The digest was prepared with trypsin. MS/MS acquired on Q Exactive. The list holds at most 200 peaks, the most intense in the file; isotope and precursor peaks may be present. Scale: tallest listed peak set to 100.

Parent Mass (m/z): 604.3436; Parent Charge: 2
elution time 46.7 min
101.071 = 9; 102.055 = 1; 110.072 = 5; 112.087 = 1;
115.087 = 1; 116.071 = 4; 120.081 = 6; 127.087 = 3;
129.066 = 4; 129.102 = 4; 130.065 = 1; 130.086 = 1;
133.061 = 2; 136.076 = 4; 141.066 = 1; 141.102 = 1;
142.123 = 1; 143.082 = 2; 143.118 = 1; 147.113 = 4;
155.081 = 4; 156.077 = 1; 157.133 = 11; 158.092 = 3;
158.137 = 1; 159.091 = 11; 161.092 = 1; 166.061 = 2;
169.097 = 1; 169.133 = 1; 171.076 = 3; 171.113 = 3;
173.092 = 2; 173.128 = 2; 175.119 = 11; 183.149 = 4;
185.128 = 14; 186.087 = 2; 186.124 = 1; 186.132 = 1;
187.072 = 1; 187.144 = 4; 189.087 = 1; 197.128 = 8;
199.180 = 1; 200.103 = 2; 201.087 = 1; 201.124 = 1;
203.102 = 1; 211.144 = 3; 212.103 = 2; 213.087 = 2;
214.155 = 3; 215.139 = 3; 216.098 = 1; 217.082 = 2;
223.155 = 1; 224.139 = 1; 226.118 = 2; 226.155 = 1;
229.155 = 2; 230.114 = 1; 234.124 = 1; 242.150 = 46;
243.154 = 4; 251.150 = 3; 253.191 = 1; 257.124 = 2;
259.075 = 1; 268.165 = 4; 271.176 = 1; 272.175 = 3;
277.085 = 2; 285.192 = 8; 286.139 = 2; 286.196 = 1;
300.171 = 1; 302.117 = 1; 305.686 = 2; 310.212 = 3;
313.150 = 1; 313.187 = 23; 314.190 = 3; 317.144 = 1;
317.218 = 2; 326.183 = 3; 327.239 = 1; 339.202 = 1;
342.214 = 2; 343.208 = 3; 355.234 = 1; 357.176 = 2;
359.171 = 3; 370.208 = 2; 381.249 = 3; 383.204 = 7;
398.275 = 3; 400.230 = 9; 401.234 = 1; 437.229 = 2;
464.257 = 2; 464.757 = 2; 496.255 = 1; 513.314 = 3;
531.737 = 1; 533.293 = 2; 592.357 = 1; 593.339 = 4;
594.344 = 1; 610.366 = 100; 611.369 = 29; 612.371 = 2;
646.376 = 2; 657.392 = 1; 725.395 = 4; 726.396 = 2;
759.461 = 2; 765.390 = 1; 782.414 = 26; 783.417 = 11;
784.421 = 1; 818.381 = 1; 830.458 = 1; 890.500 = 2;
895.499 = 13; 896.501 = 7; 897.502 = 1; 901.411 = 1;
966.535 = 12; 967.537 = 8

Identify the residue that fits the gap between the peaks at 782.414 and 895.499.
Observed 113.085, residue mass 113.084, matched to leucine or isoleucine (L/I).

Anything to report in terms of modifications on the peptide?
No.

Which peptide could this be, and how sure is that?
1. GAIALGDPIGPAR | 99%

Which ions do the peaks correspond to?
101.071 (a2+) | 112.087 (imm(R-NH3)) | 127.087 (int(GP-CO)) | 129.066 (b2+) | 141.102 (int(PA-CO)) | 143.118 (int(LG-CO)) | 155.081 (int(GP)) | 157.133 (int(AI-CO)) | 158.092 (y1-NH3+) | 158.137 (int(AI-CO) 13C) | 169.097 (int(PA)) | 171.113 (int(LG)) | 175.119 (y1+) | 183.149 (int(PI-CO)) | 185.128 (int(AI)) | 186.132 (int(AI) 13C) | 211.144 (int(PI)) | 213.087 (int(DP)) | 214.155 (a3+) | 224.139 (b3-H2O+) | 226.118 (int(GPA)) | 242.150 (b3+) | 243.154 (b3+ 13C) | 268.165 (int(PIG)) | 285.192 (a4+) | 286.139 (int(LGD)) | 286.196 (a4+ 13C) | 305.686 (y6++) | 313.187 (b4+) | 314.190 (b4+ 13C) | 326.183 (y3-NH3+) | 339.202 (int(IGPA)) | 343.208 (y3+) | 355.234 (int(IALG)) | 357.176 (int(ALGD)) | 383.204 (y4-NH3+) | 400.230 (y4+) | 401.234 (y4+ 13C) | 513.314 (y5+) | 593.339 (y6-NH3+) | 594.344 (y6-NH3+ 13C) | 610.366 (y6+) | 611.369 (y6+ 13C) | 612.371 (y6+ 13C2) | 725.395 (y7+) | 726.396 (y7+ 13C) | 765.390 (y8-NH3+) | 782.414 (y8+) | 783.417 (y8+ 13C) | 784.421 (y8+ 13C2) | 895.499 (y9+) | 896.501 (y9+ 13C) | 897.502 (y9+ 13C2) | 966.535 (y10+) | 967.537 (y10+ 13C)